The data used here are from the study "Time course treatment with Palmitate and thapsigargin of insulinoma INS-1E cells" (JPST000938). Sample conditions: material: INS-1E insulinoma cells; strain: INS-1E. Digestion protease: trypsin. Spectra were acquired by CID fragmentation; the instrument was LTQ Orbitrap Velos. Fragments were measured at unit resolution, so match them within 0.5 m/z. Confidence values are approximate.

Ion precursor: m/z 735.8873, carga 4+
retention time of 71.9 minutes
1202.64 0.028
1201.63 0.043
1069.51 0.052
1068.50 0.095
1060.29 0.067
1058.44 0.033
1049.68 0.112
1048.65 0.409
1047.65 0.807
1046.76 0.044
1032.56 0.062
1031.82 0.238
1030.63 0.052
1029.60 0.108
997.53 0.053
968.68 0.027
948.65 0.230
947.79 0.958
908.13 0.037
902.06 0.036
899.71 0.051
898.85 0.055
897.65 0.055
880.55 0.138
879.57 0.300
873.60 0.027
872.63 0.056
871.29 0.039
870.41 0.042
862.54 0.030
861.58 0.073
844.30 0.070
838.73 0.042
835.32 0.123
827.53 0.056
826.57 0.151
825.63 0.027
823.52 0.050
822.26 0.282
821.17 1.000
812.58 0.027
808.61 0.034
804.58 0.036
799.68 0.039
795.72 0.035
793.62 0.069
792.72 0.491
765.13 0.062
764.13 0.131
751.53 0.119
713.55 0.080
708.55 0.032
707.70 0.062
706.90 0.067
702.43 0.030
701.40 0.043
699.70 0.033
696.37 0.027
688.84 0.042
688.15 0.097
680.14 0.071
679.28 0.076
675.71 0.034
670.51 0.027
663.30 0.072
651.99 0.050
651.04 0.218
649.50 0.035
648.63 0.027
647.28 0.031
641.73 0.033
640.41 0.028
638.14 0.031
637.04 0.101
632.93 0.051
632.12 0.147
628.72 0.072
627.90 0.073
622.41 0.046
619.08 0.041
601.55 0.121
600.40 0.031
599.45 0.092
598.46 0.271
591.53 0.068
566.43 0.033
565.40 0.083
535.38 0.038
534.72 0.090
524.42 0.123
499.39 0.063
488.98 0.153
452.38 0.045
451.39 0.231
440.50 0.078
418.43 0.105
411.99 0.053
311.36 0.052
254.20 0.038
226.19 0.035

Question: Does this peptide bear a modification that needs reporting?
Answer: Yes, it is modified: an iTRAQ 8-plex tag on the N-terminus and an iTRAQ 8-plex tag on K27.

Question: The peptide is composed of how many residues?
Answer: 27 residues.

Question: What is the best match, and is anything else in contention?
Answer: [+304.2054]-LFGEAGPAPGVGGGGSAGGGDAALDFK[+304.2054] [99%]

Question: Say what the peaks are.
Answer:
y1 451.39
y2 598.46
y3 713.55
y4 826.57
y5 897.65
y6 968.68
y14++ 764.13
y15++ 792.72
y16++ 821.17
y19++ 947.79
y21++ 1031.82
b1 418.43
b2 565.40
b3 622.41
b4 751.53
b6 879.57
b7++ 488.98
b8 1047.65
b8++ 524.42
b10 1201.63
b10++ 601.55
b11++ 651.04
b8-H2O 1029.60
y1 isotope 452.38
b2 isotope 566.43
y2 isotope 599.45
y4 isotope 827.53
b8-H2O isotope 1030.63
b8 isotope 1048.65
b10 isotope 1202.64

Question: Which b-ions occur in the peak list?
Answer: b1, b2, b3, b4, b6, b7, b8, b10 and b11.

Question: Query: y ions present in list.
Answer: y1, y2, y3, y4, y5, y6, y14, y15, y16, y19 and y21.

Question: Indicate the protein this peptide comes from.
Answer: K Homology domain-containing protein (Ankhd1, A0ABK0LAD1, Rattus norvegicus), residues 46 to 72 (shared; other genes: 1).

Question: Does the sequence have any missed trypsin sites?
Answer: No.